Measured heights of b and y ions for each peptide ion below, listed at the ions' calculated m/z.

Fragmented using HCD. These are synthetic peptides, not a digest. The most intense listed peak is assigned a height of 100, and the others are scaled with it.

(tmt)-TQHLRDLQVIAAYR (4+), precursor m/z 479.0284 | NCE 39
175.119 21 y1
298.671 4 b3 2+
327.521 16 b6 3+
331.218 3 b1
338.182 8 y2
355.213 1 b4 2+
402.231 2 y10 3+
407.902 10 b8 3+
409.219 19 y3
433.264 3 b5 2+
459.276 6 b2
478.619 3 b10 3+
480.257 78 y4
490.777 47 b6 2+
547.319 30 b7 2+
593.341 24 y5
596.335 3 b3
602.844 5 y10 2+
611.349 100 b8 2+
659.385 2 y11 2+
660.883 11 b9 2+
692.409 4 y6
709.419 1 b4
1221.690 1 b8

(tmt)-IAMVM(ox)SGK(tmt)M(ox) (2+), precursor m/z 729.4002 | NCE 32
166.053 5 y1
343.254 100 b1
414.291 77 b2
523.311 5 y2
545.332 86 b3
580.333 17 y3
644.400 82 b4
646.877 57 b8 2+
667.365 23 y4
791.436 11 b5
814.400 13 y5
878.468 8 b6
913.468 8 y6
935.489 6 b7
1044.509 7 y7
1115.546 19 y8

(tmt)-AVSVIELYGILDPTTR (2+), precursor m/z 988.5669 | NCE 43
175.119 13 y1
276.167 3 y2
301.207 27 b1
377.214 1 y3
400.276 17 b2
474.267 100 y4
487.308 26 b3
586.376 17 b4
699.460 9 b5
828.503 15 b6
872.484 1 y8
941.587 4 b7
1161.672 1 b9

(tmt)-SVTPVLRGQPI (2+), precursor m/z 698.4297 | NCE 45
132.102 9 y1
229.155 100 y2
285.672 2 y5 2+
317.202 95 b1
357.213 1 y3
414.235 2 y4
416.271 59 b2
491.816 9 b7 2+
517.318 91 b3
520.327 3 b8 2+
584.356 4 b9 2+
614.371 3 b4
683.420 5 y6
713.440 44 b5
782.488 4 y7
826.524 10 b6
879.541 20 y8
980.589 6 y9
1039.646 2 b8
1079.657 5 y10
1167.705 4 b9

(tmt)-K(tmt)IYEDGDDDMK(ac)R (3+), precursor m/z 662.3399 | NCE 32
175.119 26 y1
294.218 14 b1 2+
345.224 3 y2
350.760 20 b2 2+
432.291 18 b3 2+
476.265 47 y3
496.813 24 b4 2+
554.326 100 b5 2+
582.837 4 b6 2+
587.428 3 b1
591.292 25 y4
640.350 48 b7 2+
697.864 42 b8 2+
706.319 20 y5
755.377 81 b9 2+
820.898 15 b10 2+
878.367 36 y7
905.950 14 b11 2+
993.394 8 y8
1122.437 6 y9
1285.500 6 y10
1398.584 4 y11